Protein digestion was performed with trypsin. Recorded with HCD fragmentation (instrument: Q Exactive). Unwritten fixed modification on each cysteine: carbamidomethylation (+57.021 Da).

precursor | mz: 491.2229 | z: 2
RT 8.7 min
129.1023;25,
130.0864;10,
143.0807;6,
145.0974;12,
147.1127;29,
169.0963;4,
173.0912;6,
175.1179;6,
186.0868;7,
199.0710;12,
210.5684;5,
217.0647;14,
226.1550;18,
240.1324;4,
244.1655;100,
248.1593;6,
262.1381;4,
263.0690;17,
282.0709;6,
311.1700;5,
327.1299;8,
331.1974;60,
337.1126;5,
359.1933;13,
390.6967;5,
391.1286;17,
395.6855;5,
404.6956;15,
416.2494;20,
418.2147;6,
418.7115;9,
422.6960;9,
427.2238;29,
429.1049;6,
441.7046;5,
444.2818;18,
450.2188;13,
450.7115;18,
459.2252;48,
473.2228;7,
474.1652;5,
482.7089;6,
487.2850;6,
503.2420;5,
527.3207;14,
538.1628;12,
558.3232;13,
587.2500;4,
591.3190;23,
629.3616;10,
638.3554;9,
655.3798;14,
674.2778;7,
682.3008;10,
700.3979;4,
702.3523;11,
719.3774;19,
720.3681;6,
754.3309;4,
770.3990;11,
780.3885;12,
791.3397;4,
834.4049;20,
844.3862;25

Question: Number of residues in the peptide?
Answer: 8 residues in total.

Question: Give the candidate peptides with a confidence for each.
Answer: M(+15.99)DQM(+15.99)LSPK
Confidence: 99%
Close rivals: none

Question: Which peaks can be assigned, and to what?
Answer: 147.1127: y1, 244.1655: y2, 331.1974: y3, 444.2818: y4, 591.3190: y5, 719.3774: y6, 834.4049: y7, 263.0690: b2, 391.1286: b3, 538.1628: b4, 129.1023: y1-H2O, 130.0864: y1-NH3, 226.1550: y2-H2O, 527.3207: y5-CH4SO, 655.3798: y6-CH4SO, 702.3523: y6-NH3, 770.3990: y7-CH4SO, 199.0710: b2-CH4SO, 327.1299: b3-CH4SO, 474.1652: b4-CH4SO, 587.2500: b5-CH4SO, 674.2778: b6-CH4SO, 459.2252: precursor-CH4SO++, 482.7089: precursor-NH3++

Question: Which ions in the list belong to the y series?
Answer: y1, y2, y3, y4, y5, y6 and y7.